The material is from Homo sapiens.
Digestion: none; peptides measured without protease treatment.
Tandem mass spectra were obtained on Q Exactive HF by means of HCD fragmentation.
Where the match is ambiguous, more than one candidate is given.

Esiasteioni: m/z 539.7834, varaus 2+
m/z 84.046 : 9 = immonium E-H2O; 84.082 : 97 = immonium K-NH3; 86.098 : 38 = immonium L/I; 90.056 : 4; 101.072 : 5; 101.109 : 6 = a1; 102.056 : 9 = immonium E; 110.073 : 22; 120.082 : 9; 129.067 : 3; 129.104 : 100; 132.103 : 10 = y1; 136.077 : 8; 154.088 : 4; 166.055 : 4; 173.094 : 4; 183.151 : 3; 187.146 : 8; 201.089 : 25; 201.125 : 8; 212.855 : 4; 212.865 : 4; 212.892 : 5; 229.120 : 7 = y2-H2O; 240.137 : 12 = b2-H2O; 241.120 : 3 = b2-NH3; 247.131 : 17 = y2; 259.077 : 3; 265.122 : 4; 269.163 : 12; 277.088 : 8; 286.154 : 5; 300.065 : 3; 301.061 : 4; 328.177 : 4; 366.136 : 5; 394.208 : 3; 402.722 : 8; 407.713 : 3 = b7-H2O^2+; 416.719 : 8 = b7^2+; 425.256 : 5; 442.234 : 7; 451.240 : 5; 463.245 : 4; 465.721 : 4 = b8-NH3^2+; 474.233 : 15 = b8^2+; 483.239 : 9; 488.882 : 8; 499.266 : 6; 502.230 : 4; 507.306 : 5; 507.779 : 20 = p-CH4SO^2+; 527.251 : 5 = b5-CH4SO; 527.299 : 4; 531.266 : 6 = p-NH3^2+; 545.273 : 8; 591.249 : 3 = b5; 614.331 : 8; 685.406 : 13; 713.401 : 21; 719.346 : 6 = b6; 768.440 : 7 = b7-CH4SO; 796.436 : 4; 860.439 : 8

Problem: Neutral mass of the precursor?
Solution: 1077.552 Da, from (m/z − 1.00728) × 2.

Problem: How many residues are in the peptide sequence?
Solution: 9 amino acid residues.

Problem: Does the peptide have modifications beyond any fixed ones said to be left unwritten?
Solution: Yes - oxidation on M5.

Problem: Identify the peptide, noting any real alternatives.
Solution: KEEGM[Oxidation]KIDL
Reliability: almost certain, 99%
Other candidates: none in contention

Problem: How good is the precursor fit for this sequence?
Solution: The m/z calculates to 539.7761, so the error is +13.6 ppm.

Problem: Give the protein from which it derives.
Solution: N-lysine methyltransferase KMT5A (KMT5A, Q9NQR1), residues 255 to 263.

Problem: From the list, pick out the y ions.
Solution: y1 and y2.

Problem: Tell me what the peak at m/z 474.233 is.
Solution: The m/z 474.233 peak is b8^2+, meaning the first 8 residues (KEEGMKID), charge 2+.